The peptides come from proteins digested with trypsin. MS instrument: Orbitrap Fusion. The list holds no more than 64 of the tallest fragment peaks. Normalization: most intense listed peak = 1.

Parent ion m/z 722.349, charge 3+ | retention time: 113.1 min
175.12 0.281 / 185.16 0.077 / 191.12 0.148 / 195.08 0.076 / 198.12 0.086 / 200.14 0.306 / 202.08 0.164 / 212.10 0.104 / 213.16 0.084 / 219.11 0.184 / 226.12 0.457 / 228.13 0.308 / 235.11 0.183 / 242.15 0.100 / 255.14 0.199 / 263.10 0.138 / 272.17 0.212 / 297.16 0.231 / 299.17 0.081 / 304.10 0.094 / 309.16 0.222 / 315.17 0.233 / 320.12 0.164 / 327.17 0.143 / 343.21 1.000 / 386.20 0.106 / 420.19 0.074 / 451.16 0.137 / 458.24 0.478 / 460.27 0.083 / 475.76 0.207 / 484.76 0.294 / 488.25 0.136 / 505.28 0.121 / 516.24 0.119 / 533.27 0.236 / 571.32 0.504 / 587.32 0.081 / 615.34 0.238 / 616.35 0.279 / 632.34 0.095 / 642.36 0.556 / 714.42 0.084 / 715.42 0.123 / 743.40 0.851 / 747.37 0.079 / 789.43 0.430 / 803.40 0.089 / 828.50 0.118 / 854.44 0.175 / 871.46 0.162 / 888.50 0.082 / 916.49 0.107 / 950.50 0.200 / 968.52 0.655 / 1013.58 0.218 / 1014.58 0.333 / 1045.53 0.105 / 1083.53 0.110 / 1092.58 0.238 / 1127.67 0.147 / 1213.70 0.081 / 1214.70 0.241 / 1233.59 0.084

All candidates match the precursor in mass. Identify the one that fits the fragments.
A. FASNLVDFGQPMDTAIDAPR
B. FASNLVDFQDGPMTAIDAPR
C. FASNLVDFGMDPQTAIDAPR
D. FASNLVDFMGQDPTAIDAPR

C, namely FASNLVDFGMDPQTAIDAPR. Matched fragment ions of the b and y series: 12 for A, 12 for B, 16 for C and 13 for D.

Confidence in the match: 99%
Peak labels: 343.21 y3; 743.40 y7; 968.52 y9; 642.36 y6; 571.32 y5; 458.24 y4; 226.12 internal-PQ; 228.13 internal-NL; 200.14 internal-NL-CO; 484.76 y9²⁺; 175.12 y1; 533.27 b5; 315.17 internal-SNL; 297.16 internal-SNL-H2O; 309.16 internal-PQT-H2O; 272.17 y2; 475.76 y9-H2O²⁺; 950.50 y9-H2O; 255.14 y2-NH3; 219.11 b2; 235.11 internal-DF-CO; 854.44 y8-NH3; 320.12 internal-DFG; 202.08 internal-SN; 871.46 y8; 191.12 a2; 327.17 internal-PQT; 263.10 internal-DF; 451.16 internal-DFGM; 505.28 a5; 516.24 b5-NH3; 1083.53 y10; 386.20 internal-ASNL; 632.34 b6; 304.10 internal-GMD; 198.12 internal-PQ-CO; 213.16 internal-LV; 747.37 b7; 185.16 internal-LV-CO; 420.19 b4